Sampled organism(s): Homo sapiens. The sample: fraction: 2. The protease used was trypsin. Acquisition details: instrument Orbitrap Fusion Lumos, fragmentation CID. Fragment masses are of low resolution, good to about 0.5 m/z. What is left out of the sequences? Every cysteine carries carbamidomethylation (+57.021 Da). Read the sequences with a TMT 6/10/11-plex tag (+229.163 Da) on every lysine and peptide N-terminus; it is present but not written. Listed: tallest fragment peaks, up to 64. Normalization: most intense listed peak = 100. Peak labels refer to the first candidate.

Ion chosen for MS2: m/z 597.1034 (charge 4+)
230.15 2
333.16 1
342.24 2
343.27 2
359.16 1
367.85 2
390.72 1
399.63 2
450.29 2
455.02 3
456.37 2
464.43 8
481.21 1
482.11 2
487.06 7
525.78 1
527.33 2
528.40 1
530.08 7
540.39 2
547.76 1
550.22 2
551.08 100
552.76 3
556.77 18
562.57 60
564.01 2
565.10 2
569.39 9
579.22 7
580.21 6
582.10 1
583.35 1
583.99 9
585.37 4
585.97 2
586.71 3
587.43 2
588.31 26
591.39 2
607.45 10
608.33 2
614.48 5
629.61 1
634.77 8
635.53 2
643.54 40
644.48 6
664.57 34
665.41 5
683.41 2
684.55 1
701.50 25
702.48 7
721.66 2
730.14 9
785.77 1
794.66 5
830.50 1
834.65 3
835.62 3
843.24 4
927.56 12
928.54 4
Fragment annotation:
- 551.08: y8++
- 607.45: y9++
- 664.57: y10++
- 730.14: y11++
- 794.66: y12++
- 843.24: y13++
- 562.57: y13+++
- 456.37: b2
- 614.48: b4
- 701.50: b5
- 464.43: b7++
- 643.54: b10++
- 927.56: b7 or b16++
- 702.48: b5 13C
Match: IIASSPEMNLPTVSALRK (0.99)
Modifications: only the fixed ones; Molecular formula: C100[13C]8H187N25[15N]2O30S; Calculated mass: 2384.3867 Da; Explained intensity: 64%; Backbone bonds with an ion: 8 of 17; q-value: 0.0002; Source protein: Pyrroline-5-carboxylate reductase 2 (PYCR2, Q96C36); Position in protein: 30-47; Taxon: Homo sapiens; Order taken from the database: I1-I2, A3-S4, P11-K18